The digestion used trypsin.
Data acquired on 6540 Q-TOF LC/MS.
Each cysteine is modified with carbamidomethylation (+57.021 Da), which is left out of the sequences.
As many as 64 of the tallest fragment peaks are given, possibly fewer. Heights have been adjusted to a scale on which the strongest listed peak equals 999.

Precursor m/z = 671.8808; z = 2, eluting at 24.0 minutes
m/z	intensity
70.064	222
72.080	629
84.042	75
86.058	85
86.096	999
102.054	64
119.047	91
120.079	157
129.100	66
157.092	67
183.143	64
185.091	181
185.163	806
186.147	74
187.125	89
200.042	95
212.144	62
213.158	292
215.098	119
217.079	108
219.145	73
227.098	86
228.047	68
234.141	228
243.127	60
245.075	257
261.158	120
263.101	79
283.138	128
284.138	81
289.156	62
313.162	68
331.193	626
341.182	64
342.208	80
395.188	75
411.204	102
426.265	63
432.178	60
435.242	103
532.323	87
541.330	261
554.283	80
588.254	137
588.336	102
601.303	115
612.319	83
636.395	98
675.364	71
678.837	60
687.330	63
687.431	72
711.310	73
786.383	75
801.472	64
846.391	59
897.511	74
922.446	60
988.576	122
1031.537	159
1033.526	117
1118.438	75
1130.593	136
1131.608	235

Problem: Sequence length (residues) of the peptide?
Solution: Number of residues: 12.

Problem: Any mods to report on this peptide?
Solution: No, nothing to report.

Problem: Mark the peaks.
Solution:
- 70.06: imm. P
- 72.08: imm. V
- 86.10: imm. L/I
- 120.08: imm. F
- 129.10: y1-H2O
- 185.09: int PS
- 185.16: a2
- 213.16: b2
- 215.10: int VD
- 234.14: y2
- 261.16: int FL
- 263.10: int DF
- 331.19: y3
- 426.27: y4-H2O
- 541.33: y5
- 636.40: y6-H2O
- 801.47: y7
- 1031.54: y9
- 1130.59: y10

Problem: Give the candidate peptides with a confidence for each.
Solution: LVVDDFLPLPSK (confidence 99%)

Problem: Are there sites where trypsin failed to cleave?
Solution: It has none.

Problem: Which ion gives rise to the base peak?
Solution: You are looking at imm. L/I at m/z 86.096, which corresponds to the immonium ion of leucine or isoleucine.

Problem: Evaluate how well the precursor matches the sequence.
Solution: Computed m/z 671.8845, giving -5.5 ppm error.